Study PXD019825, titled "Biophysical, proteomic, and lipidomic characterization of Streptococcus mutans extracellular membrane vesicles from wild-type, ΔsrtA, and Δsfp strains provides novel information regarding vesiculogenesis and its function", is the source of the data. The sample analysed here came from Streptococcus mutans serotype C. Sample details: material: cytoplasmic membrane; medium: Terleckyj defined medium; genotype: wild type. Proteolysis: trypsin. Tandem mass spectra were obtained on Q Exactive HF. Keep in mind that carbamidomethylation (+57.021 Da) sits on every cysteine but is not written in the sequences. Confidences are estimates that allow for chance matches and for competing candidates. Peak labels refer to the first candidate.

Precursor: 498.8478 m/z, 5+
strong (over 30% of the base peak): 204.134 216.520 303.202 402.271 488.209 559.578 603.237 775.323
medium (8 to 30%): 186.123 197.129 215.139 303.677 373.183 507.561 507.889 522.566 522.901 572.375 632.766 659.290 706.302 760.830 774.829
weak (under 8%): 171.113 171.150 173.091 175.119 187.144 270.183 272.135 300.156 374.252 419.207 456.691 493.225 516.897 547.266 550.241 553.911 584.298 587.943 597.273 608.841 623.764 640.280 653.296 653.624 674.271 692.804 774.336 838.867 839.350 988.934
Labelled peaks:
y2 +GK: 204.134
y3 +V: 303.202
y4 +V: 402.271
y6 +GL: 572.375
b2 +RD: 272.135
b3 +T: 373.183
b4 +D: 488.209
b5 +D: 603.237
b6 +A: 674.271
b7 +T: 775.323
b8^2+ +H: 456.691
b11^2+ +SHQ: 632.766
b12^2+ +F: 706.302
b13^2+ +H: 774.829
b13^3+: 516.897
b14^2+ +Q: 838.867
b14^3+: 559.578
b15^3+ +I: 597.273
b16^3+ +E: 640.280
b17^3+ +G: 659.290
y2-H2O: 186.123
b11-H2O^2+: 623.764
internal GL: 171.113
internal AT: 173.091
internal GLV: 270.183
internal IEG: 300.156
ID: RDTDDATHSHQFHQIEGLVVGK
Confidence in the match: 99%
Lower-ranked matches: none
Chemical formula: C106H164N34O36
Cleavages seen: 17 of 21
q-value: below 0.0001
Source protein: Phenylalanine--tRNA ligase alpha subunit (pheS, Q8CWX1)
Protein positions: 204-225
Organism: Streptococcus mutans
Measured neutral mass: 2489.203 Da
Stretches of unproven order: R1-D2, S9-Q11, G21-K22